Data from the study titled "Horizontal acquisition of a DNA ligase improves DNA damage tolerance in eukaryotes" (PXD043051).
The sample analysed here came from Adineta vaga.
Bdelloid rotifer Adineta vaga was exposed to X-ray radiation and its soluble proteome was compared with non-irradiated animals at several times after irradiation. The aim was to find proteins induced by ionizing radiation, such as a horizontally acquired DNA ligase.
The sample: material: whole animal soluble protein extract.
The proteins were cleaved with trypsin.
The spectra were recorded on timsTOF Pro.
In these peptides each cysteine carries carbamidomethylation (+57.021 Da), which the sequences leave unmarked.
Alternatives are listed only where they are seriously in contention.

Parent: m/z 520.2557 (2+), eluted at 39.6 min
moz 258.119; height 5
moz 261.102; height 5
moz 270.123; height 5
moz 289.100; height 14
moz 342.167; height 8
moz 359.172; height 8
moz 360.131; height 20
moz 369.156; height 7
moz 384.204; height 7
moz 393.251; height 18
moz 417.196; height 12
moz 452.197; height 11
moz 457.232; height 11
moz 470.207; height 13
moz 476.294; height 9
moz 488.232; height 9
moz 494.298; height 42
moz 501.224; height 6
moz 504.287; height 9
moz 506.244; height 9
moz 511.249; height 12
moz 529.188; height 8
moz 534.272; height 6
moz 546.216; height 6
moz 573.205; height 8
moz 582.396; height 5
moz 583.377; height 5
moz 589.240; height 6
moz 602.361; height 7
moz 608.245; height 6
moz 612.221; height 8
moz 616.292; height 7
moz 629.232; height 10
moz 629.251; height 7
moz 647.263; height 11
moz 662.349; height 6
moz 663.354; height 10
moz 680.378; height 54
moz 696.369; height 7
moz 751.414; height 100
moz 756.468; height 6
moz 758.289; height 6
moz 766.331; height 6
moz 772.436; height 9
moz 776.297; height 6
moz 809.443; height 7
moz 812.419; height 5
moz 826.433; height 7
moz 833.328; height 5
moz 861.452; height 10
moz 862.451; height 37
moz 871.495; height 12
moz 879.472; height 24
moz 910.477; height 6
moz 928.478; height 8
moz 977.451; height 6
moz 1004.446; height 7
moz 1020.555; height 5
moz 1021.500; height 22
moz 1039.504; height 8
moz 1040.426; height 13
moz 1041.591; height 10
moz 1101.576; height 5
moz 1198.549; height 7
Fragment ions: y3 +FVK 393.251 | y4 +T 494.298 | y5 +W 680.378 | y6 +A 751.414 | y7 +Q 879.472 | b2 +CQ 289.100 | b3 +A 360.131 | b4 +W 546.216 | b5 +T 647.263 | y4-18 476.294 | y5-17 663.354 | y7-17 862.451 | b4-17 529.188 | b5-18 629.251 | a2 261.102 | precursor-18^2 511.249 | precursor 1039.504 | int AWT 359.172 | int AWTF 506.244 | int WTFV 534.272
Candidates: {"CQAWTFVK": 0.99}
Modified residues: only the fixed ones | Formula: C48H70N12O12S | Calculated mass: 1038.4957 Da | Precursor neutral mass: 1038.497 Da